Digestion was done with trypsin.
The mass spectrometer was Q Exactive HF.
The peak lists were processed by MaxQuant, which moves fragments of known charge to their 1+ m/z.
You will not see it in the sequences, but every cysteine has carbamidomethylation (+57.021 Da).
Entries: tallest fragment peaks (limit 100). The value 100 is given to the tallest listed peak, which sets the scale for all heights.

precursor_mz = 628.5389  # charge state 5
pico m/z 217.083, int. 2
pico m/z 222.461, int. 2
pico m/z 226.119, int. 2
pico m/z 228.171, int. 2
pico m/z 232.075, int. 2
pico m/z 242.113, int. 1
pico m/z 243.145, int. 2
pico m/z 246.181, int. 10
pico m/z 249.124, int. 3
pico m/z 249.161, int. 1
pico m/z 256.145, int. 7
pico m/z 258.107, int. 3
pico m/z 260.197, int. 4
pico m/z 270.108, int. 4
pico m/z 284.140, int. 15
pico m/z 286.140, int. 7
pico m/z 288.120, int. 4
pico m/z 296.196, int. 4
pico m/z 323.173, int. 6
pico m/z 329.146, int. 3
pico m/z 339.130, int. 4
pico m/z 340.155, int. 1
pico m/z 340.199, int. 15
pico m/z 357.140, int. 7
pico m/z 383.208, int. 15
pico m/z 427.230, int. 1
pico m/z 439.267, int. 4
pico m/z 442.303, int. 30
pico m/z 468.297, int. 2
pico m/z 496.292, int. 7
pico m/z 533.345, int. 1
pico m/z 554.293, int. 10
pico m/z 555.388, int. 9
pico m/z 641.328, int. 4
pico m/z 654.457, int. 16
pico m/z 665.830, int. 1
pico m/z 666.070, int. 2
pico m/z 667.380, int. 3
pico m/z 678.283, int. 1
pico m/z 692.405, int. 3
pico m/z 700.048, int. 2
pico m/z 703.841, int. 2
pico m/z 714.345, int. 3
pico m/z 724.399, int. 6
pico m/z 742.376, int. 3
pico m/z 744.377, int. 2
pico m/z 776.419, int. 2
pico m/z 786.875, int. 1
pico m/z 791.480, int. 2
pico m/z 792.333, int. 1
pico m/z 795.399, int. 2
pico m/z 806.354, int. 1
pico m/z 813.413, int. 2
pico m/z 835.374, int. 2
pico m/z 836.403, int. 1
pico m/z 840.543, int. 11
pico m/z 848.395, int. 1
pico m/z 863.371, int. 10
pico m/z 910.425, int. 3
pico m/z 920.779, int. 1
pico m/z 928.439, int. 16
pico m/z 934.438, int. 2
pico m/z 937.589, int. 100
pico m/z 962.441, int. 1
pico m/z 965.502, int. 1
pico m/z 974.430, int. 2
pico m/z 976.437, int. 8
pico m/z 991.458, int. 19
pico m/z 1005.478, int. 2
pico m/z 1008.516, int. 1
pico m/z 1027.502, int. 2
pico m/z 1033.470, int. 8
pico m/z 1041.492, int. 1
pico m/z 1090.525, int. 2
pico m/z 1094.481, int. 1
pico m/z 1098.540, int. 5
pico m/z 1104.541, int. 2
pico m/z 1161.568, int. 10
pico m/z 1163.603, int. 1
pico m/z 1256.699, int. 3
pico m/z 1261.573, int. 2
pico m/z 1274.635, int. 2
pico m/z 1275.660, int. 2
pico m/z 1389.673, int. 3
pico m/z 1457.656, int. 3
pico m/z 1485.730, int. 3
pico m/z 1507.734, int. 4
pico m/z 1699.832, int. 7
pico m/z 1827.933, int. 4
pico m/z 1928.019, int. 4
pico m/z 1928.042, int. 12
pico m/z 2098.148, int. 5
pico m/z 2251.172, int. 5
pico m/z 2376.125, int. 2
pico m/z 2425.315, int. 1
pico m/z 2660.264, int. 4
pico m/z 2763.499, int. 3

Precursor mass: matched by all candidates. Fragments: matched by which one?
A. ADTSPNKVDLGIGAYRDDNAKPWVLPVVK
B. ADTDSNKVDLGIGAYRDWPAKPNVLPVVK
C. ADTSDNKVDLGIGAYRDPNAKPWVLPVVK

A, sequence ADTSPNKVDLGIGAYRDDNAKPWVLPVVK.

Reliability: 0.99
Labelled peaks: 937.589 y8 | 442.303 y4 | 654.457 y6 | 928.439 b9 | 284.140 int(PW) | 383.208 int(PWV) | 340.199 int(PNK) | 1928.042 y17 | 840.543 y7 | 554.293 int(PNKVD) | 246.181 y2 | 555.388 y5 | 256.145 int(PW-28) | 286.140 int(TSP) | 357.140 b4-18 | 496.292 int(PWVL) | 2098.148 y19 | 1098.540 b11 | 270.108 b3-18 | 439.267 int(PNKV) | 288.120 b3 | 296.196 int(PVV) | 667.380 int(PNKVDL) | 1485.730 b15-17 | 910.425 b9-18 | 714.345 b7 | 243.145 int(NK) | 700.048 y19^3+ | 813.413 b8 | 228.171 y2-18 | 217.083 int(DT) | 795.399 b8-18 | 2425.315 y22 | 427.230 int(SPNK) | 533.345 y9^2+